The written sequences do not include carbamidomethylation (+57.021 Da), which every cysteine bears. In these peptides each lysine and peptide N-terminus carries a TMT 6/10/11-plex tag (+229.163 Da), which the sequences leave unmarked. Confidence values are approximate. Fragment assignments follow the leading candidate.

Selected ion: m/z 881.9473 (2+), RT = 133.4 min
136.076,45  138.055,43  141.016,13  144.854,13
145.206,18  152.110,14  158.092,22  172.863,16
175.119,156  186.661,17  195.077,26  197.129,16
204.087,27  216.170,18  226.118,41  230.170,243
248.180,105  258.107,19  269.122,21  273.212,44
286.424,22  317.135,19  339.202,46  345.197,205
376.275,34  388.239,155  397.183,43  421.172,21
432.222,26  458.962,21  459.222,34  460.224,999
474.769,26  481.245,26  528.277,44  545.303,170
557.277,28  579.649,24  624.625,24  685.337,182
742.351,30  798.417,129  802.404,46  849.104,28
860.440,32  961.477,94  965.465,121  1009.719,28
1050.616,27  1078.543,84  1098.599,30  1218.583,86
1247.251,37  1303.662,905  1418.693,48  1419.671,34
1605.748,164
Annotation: 175.119 = y(1); 432.222 = y(3); 545.303 = y(4); 802.404 = y(6); 965.465 = y(7); 1078.543 = y(8); 1303.662 = y(10); 1418.693 = y(11); 345.197 = b(1); 460.224 = b(2); 557.277 = b(3); 685.337 = b(4); 798.417 = b(5); 961.477 = b(6); 1218.583 = b(8); 158.092 = y(1)-NH3; 528.277 = y(4)-NH3; 226.118 = PQ internal; 258.107 = QE internal; 339.202 = PQL internal; 421.172 = YQE internal; 136.076 = Y immonium; 230.170 = cleaved tag
Possible peptides:
- DDPQLYQEIQER: 99%
Chemical formula: C73[13C]4H120N19[15N]O27 | Calculated mass: 1761.8736 Da | Explained intensity: 75% | Bonds covered: 9 of 11 | Observed mass: 1761.880 Da | Order not shown by the fragments: Q7-E8, Q10-E11

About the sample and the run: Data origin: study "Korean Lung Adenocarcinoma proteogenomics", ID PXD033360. The sample was prepared from Homo sapiens. The sample: material: lung tissue; clinical group: never-smoker lung adenocarcinoma without EGFR or ALK alteration; extract: tryptic peptides, high-pH reversed-phase fraction, global proteome; fraction: 24. Digestion was done with trypsin. Recorded with HCD fragmentation (instrument: Q Exactive).